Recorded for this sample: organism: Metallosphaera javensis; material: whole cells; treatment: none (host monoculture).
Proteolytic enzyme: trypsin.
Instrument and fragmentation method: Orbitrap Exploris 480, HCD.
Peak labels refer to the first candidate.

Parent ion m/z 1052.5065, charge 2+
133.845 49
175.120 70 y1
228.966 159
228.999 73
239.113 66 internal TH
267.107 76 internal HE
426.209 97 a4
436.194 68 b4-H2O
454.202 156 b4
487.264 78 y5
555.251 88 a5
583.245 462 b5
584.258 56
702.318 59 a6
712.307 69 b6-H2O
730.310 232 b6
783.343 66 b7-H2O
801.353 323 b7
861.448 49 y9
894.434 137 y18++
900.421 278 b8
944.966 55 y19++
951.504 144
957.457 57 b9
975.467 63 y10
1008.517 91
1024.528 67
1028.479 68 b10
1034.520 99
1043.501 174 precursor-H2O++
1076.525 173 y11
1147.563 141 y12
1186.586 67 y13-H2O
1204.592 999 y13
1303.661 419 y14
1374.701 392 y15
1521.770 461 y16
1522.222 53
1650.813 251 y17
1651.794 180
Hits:
- TNTHEFAVGATNTSSVAGP[Oxidation]AR (0.70)
- other (0.30)